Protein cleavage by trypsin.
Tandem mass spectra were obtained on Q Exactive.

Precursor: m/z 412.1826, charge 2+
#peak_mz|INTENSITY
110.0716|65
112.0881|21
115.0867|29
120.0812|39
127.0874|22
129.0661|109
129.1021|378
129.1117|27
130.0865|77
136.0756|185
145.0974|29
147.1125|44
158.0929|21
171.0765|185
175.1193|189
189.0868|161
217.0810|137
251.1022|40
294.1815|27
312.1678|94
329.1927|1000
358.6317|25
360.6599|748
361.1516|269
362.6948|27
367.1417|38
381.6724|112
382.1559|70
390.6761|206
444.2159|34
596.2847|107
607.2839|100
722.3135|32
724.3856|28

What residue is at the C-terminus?
R = arginine.

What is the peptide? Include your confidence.
TDYDPGR - secure

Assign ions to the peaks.
175.12 y1 | 329.19 y3 | 444.22 y4 | 607.28 y5 | 722.31 y6 | 217.08 b2 | 158.09 y1-17 | 312.17 y3-17 | 189.09 a2 | 112.09 imm. R-17 | 129.11 imm. R | 136.08 imm. Y

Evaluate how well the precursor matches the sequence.
The computed m/z is 412.1827; the error is therefore -0.2 ppm.

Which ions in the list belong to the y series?
y1, y3, y4, y5 and y6.

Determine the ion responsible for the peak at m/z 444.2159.
The peak at m/z 444.2159 is assigned to y4, which represents the last 4 residues (DPGR), charge 1+.